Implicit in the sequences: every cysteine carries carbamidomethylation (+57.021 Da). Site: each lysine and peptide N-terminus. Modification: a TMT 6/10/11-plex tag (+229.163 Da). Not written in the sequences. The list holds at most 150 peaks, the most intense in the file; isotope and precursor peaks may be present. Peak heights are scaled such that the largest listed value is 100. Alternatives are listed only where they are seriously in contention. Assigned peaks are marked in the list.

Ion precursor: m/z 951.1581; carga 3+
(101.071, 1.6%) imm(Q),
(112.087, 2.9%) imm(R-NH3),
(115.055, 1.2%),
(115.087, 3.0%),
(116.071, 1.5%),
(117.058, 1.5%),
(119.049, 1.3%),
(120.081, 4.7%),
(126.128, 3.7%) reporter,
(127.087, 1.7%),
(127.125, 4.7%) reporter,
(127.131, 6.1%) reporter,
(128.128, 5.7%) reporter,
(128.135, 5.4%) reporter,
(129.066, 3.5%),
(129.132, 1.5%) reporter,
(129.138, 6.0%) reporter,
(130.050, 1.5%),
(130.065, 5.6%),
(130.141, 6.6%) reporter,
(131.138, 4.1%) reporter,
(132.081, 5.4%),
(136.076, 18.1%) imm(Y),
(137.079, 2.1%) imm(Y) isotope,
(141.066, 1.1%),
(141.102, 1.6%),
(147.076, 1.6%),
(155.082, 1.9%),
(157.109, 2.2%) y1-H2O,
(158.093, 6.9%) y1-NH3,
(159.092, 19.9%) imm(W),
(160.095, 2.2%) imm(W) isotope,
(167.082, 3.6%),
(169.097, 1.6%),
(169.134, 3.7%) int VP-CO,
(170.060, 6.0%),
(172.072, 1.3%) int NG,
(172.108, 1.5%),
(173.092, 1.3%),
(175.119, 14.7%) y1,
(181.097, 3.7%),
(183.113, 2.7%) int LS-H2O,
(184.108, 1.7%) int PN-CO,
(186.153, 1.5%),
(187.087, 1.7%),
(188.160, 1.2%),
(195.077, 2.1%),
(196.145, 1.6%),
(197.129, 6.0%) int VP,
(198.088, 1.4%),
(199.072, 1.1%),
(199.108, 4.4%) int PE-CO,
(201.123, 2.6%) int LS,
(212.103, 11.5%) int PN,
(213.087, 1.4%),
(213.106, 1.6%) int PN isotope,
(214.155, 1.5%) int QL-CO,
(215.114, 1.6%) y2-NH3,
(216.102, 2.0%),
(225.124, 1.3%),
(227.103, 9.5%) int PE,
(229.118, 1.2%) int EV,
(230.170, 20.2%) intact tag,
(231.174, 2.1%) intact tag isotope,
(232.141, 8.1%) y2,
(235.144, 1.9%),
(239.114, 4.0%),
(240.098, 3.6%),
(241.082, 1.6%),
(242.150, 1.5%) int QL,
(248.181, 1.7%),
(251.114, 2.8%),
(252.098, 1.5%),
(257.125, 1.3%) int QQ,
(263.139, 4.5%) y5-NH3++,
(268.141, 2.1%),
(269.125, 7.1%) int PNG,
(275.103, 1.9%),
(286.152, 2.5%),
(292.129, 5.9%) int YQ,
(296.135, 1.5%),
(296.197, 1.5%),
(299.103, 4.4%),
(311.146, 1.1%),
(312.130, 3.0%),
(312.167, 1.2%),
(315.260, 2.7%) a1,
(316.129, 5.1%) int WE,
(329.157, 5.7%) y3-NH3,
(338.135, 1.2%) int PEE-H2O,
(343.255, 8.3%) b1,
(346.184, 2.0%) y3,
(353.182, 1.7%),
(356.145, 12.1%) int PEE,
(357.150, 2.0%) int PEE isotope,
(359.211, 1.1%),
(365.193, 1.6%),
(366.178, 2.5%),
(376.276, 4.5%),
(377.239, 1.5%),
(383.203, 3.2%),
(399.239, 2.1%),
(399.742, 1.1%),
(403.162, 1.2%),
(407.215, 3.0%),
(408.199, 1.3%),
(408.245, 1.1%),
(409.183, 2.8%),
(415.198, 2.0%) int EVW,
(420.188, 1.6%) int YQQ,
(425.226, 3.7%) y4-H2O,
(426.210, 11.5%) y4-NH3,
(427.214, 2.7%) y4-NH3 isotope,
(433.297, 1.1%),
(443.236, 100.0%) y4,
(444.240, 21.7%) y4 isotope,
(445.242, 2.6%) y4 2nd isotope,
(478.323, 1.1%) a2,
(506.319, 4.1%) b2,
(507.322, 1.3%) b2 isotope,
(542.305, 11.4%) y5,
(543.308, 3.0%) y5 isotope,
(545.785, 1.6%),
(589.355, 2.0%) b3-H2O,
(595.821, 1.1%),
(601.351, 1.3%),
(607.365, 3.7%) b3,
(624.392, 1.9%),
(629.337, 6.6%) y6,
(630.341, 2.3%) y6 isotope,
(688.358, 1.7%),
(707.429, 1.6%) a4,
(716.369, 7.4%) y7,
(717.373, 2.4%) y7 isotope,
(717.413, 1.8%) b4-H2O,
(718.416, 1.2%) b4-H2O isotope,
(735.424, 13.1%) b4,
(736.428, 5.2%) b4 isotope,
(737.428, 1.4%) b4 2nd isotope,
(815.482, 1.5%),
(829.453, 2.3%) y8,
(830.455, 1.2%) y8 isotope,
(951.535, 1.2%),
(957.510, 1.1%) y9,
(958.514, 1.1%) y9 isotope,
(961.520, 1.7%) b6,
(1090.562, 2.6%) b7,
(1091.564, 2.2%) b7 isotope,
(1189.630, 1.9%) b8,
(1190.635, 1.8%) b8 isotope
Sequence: LYTQPEEVWEVYQQLSSVPNGR (0.99)
Formula: C126[13C]4H196N31[15N]O40 | Calculated mass: 2850.4391 Da | Explained intensity: 77% | Bonds covered: 16 of 21 | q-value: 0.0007

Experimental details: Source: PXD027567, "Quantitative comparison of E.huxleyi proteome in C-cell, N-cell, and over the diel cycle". This one is from Emiliania huxleyi. Digestion was done with trypsin. The mass spectrometer used was Q Exactive HF, with HCD as the fragmentation method.